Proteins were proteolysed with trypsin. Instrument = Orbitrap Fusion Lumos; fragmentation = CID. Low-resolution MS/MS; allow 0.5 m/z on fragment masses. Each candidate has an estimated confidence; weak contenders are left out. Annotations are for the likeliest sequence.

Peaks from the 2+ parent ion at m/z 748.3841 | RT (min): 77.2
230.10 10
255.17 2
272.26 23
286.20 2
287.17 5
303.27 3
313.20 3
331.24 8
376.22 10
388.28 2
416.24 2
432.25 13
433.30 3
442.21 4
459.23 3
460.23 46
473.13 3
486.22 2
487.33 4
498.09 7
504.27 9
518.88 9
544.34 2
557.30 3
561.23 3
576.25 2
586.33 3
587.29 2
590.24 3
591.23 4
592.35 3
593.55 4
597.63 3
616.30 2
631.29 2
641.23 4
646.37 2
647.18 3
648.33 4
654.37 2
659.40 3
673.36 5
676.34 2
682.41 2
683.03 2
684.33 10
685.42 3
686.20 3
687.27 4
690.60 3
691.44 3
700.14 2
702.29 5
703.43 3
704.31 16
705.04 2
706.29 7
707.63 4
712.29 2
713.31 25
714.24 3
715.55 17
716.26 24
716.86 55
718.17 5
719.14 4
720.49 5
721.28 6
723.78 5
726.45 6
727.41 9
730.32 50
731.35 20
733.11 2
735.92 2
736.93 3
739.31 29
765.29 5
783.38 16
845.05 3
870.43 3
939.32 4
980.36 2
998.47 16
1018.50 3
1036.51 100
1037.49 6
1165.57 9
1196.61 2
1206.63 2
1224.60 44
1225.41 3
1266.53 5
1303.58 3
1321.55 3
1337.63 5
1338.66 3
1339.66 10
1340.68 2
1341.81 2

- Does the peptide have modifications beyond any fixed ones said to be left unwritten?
  The answer is yes: a TMT 6/10/11-plex tag on the N-terminus.

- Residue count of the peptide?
  It contains 11 residues.

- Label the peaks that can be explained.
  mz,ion
1036.51,y9
460.23,b2
1224.60,b9
739.31,parent-H2O^2+
713.31,y6
272.26,y2
783.38,b5
998.47,b7
432.25,a2
518.88,y9^2+
1165.57,y10
331.24,b1
1037.49,y9 iso1
765.29,b5-H2O
442.21,b2-H2O
714.24,y6 iso1
1321.55,b10
303.27,a1
1303.58,b10-H2O
1225.41,b9 iso1
870.43,b6
557.30,b3
1018.50,y9-H2O
255.17,y2-NH3
1196.61,a9
654.37,b4
1206.63,b9-H2O

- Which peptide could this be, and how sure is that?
  (+229.16)-TEPPESQPEPR, very strong, 99%

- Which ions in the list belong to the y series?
  y2, y6, y9 and y10.

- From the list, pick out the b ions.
  b1, b2, b3, b4, b5, b6, b7, b9 and b10.